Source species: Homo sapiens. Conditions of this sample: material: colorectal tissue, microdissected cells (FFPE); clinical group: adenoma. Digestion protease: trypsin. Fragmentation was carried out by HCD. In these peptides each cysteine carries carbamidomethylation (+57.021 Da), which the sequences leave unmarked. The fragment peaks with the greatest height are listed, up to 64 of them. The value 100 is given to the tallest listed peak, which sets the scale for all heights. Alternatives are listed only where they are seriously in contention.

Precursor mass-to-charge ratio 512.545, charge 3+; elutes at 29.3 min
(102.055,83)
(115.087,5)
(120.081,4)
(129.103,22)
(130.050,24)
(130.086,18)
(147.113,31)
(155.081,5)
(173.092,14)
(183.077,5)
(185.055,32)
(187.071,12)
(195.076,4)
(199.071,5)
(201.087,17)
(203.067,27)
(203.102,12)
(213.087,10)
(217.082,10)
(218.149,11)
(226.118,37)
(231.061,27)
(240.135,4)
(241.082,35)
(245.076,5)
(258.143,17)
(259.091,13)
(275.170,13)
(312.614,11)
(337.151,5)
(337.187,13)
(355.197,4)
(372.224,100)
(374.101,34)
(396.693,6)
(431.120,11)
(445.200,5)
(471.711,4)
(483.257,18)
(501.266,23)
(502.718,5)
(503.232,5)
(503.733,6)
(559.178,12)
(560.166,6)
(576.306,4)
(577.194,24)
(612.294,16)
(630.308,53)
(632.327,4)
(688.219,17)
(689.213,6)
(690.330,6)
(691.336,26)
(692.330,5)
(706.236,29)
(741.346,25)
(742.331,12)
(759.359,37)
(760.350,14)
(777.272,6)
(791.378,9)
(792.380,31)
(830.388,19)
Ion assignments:
  147.113 y1 +K
  275.170 y2 +Q
  372.224 y3 +P
  501.266 y4 +E
  630.308 y5 +E
  759.359 y6 +E
  830.388 y7 +A
  577.194 b5
  706.236 b6 +E
  777.272 b7 +A
  129.103 y1-H2O
  130.086 y1-NH3
  258.143 y2-NH3
  355.197 y3-NH3
  483.257 y4-H2O
  612.294 y5-H2O
  741.346 y6-H2O
  742.331 y6-NH3
  374.101 b3-NH3
  431.120 b4-NH3
  559.178 b5-H2O
  560.166 b5-NH3
  688.219 b6-H2O
  689.213 b6-NH3
  173.092 internal EA-CO
  183.077 internal EA-H2O
  187.071 internal GE
  201.087 internal EA
  226.118 internal PQ
  241.082 internal EE-H2O
  259.091 internal EE
  102.055 Imm-E
Putative peptide: QDM(+15.99)GEEAEEEPQK (0.99)
PTMs: oxidation on M3 | Chemical formula: C60H94N16O29S | Share of listed intensity explained: 69% | Protein match: Band 4.1-like protein 2 (EPB41L2, O43491) | Residues: 836-848 | Observed mass: 1534.613 Da | Order not fixed by the main ion series: Q1-E5